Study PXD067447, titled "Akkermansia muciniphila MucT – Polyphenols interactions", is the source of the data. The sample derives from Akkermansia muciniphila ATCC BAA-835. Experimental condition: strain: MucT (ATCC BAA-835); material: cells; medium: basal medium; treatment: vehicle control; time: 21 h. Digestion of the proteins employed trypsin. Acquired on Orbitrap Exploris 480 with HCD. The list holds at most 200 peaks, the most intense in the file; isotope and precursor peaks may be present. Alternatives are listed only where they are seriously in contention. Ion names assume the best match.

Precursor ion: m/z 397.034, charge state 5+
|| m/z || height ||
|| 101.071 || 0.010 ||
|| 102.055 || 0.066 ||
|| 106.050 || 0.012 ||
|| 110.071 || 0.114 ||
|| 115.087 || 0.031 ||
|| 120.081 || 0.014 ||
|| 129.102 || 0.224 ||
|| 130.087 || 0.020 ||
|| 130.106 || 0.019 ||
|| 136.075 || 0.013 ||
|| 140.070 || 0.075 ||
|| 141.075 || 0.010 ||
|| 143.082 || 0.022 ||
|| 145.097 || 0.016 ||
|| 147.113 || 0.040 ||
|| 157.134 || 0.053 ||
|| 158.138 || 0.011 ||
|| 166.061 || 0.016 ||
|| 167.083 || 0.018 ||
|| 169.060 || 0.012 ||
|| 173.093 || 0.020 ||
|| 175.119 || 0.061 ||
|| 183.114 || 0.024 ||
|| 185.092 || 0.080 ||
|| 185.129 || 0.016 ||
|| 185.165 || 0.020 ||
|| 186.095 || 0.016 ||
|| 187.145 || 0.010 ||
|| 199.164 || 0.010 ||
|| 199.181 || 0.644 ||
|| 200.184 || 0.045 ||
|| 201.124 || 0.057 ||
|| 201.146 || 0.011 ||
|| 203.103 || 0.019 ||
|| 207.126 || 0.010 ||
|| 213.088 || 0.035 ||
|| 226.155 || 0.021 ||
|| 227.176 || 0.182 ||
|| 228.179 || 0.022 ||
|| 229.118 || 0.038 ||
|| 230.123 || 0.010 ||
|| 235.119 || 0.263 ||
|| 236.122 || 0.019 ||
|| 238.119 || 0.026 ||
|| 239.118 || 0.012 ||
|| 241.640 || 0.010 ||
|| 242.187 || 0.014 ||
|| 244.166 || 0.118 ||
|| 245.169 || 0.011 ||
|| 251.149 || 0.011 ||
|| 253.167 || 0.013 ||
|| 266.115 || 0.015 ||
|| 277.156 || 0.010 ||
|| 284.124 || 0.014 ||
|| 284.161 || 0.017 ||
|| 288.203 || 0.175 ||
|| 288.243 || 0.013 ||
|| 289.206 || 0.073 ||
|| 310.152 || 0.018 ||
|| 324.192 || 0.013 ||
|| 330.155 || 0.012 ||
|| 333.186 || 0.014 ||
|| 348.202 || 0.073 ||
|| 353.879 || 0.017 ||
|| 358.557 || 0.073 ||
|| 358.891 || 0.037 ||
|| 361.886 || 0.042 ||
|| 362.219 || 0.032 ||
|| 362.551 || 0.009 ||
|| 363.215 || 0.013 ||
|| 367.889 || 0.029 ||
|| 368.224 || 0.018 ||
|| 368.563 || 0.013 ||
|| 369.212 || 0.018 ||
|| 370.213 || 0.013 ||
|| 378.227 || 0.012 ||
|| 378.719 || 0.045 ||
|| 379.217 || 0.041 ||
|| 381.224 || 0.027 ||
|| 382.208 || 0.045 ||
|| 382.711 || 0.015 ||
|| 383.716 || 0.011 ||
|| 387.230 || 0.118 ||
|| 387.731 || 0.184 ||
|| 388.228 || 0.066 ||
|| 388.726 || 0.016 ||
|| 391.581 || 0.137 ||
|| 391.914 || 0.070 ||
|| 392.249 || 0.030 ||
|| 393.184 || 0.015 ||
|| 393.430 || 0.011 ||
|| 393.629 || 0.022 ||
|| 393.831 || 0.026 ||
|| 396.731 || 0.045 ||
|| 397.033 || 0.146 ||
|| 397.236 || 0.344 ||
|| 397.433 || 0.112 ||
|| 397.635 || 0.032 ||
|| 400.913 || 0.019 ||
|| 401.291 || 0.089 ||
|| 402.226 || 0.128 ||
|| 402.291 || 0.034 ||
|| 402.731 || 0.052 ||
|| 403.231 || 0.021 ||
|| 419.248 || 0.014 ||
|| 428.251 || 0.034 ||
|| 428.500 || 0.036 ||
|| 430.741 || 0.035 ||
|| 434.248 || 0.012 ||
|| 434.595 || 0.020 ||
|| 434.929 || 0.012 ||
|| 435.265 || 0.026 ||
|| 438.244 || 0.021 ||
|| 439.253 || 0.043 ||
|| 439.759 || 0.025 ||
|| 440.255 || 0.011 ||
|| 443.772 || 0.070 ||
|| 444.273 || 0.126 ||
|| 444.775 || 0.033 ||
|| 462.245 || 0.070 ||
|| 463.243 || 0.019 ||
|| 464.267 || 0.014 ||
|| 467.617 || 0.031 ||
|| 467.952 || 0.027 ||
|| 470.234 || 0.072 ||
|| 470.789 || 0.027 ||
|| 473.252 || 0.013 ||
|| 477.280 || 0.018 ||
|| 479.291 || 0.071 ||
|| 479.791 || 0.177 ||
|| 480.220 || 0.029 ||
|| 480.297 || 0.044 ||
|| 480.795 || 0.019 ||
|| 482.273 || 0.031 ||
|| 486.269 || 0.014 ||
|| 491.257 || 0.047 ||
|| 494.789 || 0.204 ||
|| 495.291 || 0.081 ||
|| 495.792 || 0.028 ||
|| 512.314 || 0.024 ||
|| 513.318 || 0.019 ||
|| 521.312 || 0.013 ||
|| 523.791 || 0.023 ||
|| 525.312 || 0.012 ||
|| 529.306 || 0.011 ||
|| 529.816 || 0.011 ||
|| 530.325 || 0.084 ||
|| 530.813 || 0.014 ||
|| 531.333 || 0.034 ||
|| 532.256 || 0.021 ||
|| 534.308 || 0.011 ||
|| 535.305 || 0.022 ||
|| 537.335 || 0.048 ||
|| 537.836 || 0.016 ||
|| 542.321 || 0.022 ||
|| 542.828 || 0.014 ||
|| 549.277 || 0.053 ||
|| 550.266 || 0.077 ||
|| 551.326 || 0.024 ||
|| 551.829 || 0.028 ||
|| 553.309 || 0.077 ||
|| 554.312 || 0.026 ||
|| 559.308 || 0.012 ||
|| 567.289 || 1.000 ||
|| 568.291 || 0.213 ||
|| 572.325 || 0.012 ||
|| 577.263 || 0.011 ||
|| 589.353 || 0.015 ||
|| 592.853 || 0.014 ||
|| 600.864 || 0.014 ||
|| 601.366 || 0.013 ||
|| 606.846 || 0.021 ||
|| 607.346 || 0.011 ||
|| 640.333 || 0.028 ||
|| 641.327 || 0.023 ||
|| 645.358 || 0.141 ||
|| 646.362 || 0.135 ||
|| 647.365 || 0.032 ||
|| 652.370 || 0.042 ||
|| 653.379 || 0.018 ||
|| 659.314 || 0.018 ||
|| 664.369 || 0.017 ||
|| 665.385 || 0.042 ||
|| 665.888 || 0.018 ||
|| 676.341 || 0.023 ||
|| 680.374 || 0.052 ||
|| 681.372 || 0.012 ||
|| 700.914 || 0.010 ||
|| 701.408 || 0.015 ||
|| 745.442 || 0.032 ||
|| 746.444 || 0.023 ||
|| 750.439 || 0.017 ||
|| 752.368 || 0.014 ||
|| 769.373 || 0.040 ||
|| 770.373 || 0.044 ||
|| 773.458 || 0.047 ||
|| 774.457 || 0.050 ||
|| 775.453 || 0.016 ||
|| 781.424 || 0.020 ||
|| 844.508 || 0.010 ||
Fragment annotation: 102.055 [immonium E], 110.071 [immonium H], 129.102 [y1-H2O], 130.087 [y1-NH3], 130.106 [y1-H2O iso1], 136.075 [immonium Y], 147.113 [y1], 226.155 [y2-H2O], 241.640 [y4 2+], 244.166 [y2], 245.169 [y2 iso1], 253.167 [b2-NH3], 277.156 [y5 2+], 363.215 [y3-H2O], 367.889 [b9 3+], 368.224 [b9 3+ iso1], 381.224 [y3], 382.208 [y7-H2O 2+], 382.711 [y7-H2O 2+ iso1], 393.430 [prec-H2O 5+], 393.629 [prec-NH3 5+], 393.831 [prec-NH3 5+ iso1], 397.033 [prec 5+], 397.236 [prec 5+ iso1], 397.433 [prec 5+ iso2], 397.635 [prec 5+ iso3], 400.913 [b10 3+], 402.226 [b6 2+], 402.731 [b6 2+ iso1], 403.231 [b6 2+ iso2], 430.741 [b7 2+], 464.267 [y4-H2O], 482.273 [y4], 486.269 [b8-NH3 2+], 494.789 [b8 2+], 495.291 [b8 2+ iso1], 495.792 [b8 2+ iso2], 534.308 [b14 3+], 535.305 [y5-H2O], 542.321 [b9-H2O 2+], 542.828 [b9-H2O 2+ iso1], 551.326 [b9 2+], 551.829 [b9 2+ iso1], 553.309 [y5], 554.312 [y5 iso1], 572.325 [b4-NH3], 589.353 [b4], 600.864 [b10 2+], 601.366 [b10 2+ iso1], 652.370 [y6], 653.379 [y6 iso1], 665.385 [b11 2+], 665.888 [b11 2+ iso1], 750.439 [b13 2+], 781.424 [y7]
Match: IRYRVDGKLVEVATHPK
Match probability: 99%
Modified residues: none
Matched intensity: 26%
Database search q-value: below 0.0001
From protein: Type II secretion system protein E (Amuc_1586, B2ULL9)
Organism: Akkermansia muciniphila
Measured neutral mass: 1980.134 Da
Stretches of unproven order: I1-R4, V5-D6